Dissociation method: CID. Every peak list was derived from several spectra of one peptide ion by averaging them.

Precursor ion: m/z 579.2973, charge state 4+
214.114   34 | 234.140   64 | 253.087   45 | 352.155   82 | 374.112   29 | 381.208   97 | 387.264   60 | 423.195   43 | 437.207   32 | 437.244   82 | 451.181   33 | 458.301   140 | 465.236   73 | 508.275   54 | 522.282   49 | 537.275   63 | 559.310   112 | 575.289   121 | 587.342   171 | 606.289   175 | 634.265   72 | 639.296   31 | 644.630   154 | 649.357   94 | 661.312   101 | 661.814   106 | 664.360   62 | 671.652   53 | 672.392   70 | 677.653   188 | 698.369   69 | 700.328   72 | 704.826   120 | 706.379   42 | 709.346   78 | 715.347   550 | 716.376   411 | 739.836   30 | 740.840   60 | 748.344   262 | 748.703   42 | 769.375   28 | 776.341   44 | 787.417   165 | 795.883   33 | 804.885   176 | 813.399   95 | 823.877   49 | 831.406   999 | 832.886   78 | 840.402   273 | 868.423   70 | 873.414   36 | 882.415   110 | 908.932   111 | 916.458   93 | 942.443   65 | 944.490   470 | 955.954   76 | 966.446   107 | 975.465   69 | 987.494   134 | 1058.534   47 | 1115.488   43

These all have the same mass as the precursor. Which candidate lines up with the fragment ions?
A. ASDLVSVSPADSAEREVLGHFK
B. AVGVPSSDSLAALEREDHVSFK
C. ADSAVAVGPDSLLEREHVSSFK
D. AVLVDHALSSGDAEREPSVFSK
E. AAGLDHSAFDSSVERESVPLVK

The answer is AVLVDHALSSGDAEREPSVFSK, option D.

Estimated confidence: high, 99%
Assignments:
ion	m/z
y2+	234.140
internal DH	253.087
internal VDH	352.155
y3+	381.208
internal VDHA	423.195
internal DHAL	437.207
internal LVDH	465.236
y10++	575.289
y17+++	606.289
y18+++	644.630
y12++	661.312
y12++ 13C	661.814
y6+	664.360
y19+++	677.653
y13++	704.826
b7+	706.379
y20+++	715.347
y14-NH3++	739.836
y14++	748.344
y15-H2O++	795.883
y15++	804.885
y16++	840.402
y17++	908.932
y18++	966.446